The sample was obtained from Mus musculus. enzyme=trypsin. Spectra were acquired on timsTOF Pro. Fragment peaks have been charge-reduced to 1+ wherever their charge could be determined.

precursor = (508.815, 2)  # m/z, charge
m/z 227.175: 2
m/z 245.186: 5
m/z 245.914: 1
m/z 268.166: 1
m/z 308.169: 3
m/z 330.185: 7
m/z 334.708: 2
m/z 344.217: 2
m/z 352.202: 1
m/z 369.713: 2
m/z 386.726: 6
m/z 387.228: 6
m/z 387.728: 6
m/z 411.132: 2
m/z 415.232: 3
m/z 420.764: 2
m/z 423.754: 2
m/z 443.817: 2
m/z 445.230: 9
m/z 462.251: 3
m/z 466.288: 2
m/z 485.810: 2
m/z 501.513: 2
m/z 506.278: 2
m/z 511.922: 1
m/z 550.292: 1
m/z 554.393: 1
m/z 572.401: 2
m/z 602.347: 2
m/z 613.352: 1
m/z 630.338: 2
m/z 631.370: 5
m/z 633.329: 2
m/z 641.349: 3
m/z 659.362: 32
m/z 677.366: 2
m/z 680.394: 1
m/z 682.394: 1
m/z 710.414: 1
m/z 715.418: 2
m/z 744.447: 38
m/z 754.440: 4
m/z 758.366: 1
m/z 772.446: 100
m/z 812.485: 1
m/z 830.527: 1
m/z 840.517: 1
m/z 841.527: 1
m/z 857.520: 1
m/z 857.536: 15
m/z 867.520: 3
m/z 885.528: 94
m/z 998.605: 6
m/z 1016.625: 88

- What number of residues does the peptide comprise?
  A total of 8 residues.

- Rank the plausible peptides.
  GLHHK[+86.0368]ILL (fairly high)

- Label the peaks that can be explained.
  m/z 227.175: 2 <y2-H2O>
m/z 245.186: 5 <y2>
m/z 245.914: 1 <?>
m/z 268.166: 1 <?>
m/z 308.169: 3 <b3>
m/z 330.185: 7 <b5^2>
m/z 334.708: 2 <?>
m/z 344.217: 2 <?>
m/z 352.202: 1 <?>
m/z 369.713: 2 <?>
m/z 386.726: 6 <b6^2>
m/z 387.228: 6 <?>
m/z 387.728: 6 <?>
m/z 411.132: 2 <?>
m/z 415.232: 3 <?>
m/z 420.764: 2 <?>
m/z 423.754: 2 <?>
m/z 443.817: 2 <?>
m/z 445.230: 9 <b4>
m/z 462.251: 3 <?>
m/z 466.288: 2 <?>
m/z 485.810: 2 <?>
m/z 501.513: 2 <?>
m/z 506.278: 2 <?>
m/z 511.922: 1 <?>
m/z 550.292: 1 <?>
m/z 554.393: 1 <y4-H2O>
m/z 572.401: 2 <y4>
m/z 602.347: 2 <?>
m/z 613.352: 1 <?>
m/z 630.338: 2 <?>
m/z 631.370: 5 <a5>
m/z 633.329: 2 <?>
m/z 641.349: 3 <b5-H2O>
m/z 659.362: 32 <b5>
m/z 677.366: 2 <?>
m/z 680.394: 1 <?>
m/z 682.394: 1 <?>
m/z 710.414: 1 <?>
m/z 715.418: 2 <?>
m/z 744.447: 38 <a6>
m/z 754.440: 4 <b6-H2O>
m/z 758.366: 1 <?>
m/z 772.446: 100 <b6>
m/z 812.485: 1 <?>
m/z 830.527: 1 <?>
m/z 840.517: 1 <?>
m/z 841.527: 1 <?>
m/z 857.520: 1 <?>
m/z 857.536: 15 <a7>
m/z 867.520: 3 <b7-H2O>
m/z 885.528: 94 <b7>
m/z 998.605: 6 <?>
m/z 1016.625: 88 <precursor>

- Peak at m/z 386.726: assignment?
  That's b6^2 at m/z 386.726, in other words the first 6 residues (GLHHKI), charge 2+.

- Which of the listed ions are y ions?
  y2 and y4.

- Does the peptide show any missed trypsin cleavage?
  No.